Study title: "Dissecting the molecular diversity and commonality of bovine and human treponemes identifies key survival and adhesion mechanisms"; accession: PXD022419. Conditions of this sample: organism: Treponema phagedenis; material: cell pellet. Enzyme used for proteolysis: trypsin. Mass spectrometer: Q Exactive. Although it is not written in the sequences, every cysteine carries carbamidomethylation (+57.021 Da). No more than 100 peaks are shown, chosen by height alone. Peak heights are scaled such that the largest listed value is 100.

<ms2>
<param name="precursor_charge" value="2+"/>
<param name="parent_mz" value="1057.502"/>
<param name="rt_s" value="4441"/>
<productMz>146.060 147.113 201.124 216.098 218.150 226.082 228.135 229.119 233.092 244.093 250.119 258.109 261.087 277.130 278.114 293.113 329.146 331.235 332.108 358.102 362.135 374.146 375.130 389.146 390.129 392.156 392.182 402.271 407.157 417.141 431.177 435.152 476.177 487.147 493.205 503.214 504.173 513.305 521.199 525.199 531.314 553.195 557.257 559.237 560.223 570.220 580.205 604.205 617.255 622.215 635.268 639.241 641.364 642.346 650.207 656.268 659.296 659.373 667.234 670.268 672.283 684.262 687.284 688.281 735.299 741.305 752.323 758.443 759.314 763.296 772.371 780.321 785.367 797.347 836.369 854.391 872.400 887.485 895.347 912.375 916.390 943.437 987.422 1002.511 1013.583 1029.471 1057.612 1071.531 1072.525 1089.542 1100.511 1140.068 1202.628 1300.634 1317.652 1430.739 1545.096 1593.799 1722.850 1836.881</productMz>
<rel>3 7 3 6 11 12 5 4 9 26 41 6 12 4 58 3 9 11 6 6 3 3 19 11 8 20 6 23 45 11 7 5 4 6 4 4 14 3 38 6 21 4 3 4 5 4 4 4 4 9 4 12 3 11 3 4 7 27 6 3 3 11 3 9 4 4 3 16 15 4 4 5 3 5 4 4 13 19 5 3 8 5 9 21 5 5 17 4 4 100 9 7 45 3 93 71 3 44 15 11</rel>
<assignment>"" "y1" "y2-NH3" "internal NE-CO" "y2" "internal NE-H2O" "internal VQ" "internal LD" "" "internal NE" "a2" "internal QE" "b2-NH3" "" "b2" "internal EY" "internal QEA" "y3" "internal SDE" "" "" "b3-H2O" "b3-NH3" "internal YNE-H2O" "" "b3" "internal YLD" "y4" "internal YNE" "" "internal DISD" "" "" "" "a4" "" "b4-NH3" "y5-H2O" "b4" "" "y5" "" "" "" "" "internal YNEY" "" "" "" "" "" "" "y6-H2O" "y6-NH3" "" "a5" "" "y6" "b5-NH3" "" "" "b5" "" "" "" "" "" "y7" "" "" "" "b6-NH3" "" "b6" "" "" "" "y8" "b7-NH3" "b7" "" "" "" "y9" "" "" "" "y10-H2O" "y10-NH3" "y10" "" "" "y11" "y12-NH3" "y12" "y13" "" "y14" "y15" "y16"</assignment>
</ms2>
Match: NYNEYLDISDEVQEALAK (0.99)
PTMs: none
Formula: C92H140N22O35
Monoisotopic mass: 2112.9851 Da
Stretches of unproven order: N1-Y2